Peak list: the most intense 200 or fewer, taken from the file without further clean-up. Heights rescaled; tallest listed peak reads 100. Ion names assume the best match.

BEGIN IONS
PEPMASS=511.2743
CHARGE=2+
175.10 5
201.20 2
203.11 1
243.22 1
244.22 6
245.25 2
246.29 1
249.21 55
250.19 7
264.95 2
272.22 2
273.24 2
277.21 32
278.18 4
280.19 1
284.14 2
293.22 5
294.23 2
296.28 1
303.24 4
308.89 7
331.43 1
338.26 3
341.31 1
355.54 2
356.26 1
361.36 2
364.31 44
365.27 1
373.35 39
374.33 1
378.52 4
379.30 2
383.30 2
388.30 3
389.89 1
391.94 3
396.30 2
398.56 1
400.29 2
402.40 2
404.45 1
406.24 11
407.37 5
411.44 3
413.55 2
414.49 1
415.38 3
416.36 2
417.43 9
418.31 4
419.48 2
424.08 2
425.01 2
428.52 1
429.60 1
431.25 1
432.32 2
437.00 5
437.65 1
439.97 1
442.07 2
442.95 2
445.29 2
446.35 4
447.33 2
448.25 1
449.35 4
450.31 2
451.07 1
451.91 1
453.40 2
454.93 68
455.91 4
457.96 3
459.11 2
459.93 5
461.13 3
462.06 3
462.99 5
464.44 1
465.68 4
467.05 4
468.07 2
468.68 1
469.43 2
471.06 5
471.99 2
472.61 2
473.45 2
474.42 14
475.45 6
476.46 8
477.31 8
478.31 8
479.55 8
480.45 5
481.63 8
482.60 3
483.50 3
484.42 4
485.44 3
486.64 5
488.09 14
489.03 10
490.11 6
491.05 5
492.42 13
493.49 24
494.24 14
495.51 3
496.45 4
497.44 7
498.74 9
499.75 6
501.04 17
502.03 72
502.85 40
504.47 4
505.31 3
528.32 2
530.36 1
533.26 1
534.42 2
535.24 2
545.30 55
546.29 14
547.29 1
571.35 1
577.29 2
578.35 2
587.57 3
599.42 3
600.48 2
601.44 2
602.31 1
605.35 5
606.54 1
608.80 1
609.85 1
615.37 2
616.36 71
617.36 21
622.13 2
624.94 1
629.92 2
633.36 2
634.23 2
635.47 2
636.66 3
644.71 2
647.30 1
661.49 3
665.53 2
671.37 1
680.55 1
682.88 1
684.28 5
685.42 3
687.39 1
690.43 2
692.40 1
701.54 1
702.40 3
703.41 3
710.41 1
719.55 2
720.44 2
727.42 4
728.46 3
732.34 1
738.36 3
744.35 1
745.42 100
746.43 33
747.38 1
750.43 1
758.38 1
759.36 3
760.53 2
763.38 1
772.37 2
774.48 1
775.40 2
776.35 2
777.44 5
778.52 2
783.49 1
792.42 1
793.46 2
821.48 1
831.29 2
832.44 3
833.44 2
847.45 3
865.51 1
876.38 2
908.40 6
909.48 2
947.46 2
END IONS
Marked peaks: {"175.10": "y1+", "303.24": "y2+", "417.43": "y3+", "545.30": "y5+", "616.36": "y6+", "745.42": "y7+", "373.35": "y7++", "908.40": "y8+", "454.93": "y8++", "277.21": "b2+", "406.24": "b3+", "477.31": "b4+", "605.35": "b6+", "847.45": "b8+", "400.29": "y3-NH3+", "727.42": "y7-H2O+", "388.30": "b3-H2O+", "249.21": "a2+", "502.03": "precursor-H2O++", "418.31": "y3+ 13C", "546.29": "y5+ 13C", "606.54": "b6+ 13C", "617.36": "y6+ 13C", "746.43": "y7+ 13C", "909.48": "y8+ 13C"}
Candidate peptides: {"LYEAGANKR": "very high, 99%"}
Precursor mass error: -1.2 ppm
Share of listed intensity explained: 50%

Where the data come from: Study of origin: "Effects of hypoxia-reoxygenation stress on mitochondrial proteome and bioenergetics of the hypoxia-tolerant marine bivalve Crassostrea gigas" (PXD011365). In terms of species, the sample is from Magallana gigas. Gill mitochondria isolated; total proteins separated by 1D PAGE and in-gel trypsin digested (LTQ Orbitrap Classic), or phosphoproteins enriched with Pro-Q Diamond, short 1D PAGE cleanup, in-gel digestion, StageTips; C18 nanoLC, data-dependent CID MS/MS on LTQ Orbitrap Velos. Conditions of this sample: material: gill mitochondria; extract: phosphoprotein-enriched mitochondrial proteins. Peptides were generated by digestion with trypsin. Fragment masses are of low resolution, good to about 0.5 m/z.